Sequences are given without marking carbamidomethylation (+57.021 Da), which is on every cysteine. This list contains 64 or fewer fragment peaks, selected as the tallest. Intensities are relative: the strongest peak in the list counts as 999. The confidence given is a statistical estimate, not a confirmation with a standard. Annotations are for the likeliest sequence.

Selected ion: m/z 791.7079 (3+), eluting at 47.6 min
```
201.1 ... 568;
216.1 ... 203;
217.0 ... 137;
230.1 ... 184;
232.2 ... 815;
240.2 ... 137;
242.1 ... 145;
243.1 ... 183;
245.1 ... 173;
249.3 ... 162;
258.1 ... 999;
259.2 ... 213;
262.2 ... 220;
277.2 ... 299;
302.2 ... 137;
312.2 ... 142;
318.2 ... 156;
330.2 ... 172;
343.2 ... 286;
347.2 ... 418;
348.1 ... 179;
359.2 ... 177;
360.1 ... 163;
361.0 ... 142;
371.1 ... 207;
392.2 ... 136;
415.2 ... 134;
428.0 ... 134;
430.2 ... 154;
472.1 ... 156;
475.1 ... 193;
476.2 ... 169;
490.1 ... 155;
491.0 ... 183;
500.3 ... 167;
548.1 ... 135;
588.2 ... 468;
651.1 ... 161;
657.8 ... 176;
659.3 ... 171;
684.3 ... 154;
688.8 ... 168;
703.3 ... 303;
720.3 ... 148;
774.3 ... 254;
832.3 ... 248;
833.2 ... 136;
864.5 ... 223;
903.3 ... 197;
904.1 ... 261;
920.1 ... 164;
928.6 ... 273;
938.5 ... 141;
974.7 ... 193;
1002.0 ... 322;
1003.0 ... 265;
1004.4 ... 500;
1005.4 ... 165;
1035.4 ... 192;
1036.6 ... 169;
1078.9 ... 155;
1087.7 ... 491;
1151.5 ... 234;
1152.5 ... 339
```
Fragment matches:
ion	m/z
b3+	258.1
y2+	232.2
b2+	201.1
y9+	1004.4
y5+	588.2
y3+	347.2
y17++	1002.0
y6+	703.3
y16++	928.6
y7+	832.3
y10+	1151.5
b4+	371.1
y8+	903.3
y4+	475.1
a3+	230.1
b5-H2O+	500.3
y9+ M+1	1005.4
y12++	684.3
y7+ M+1	833.2
Peptide call: TVGLFEDNMSQFTAEDLKDGR - 99%
Mods: none | Molecular formula: C101H157N27O37S | Calculated mass: 2372.0954 Da | Share of listed intensity explained: 44% | Bonds covered: 14 of 20 | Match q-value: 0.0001 | Taxon: Bacillus subtilis | Measured neutral mass: 2372.102 Da

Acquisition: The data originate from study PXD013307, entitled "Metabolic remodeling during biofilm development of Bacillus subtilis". The sample was sourced from Bacillus subtilis subsp. subtilis NCIB 3610 = ATCC 6051 = DSM 10. The protein sample was treated with trypsin for digestion. Fragmentation was done with HCD. Fragment tolerance: 0.5 m/z.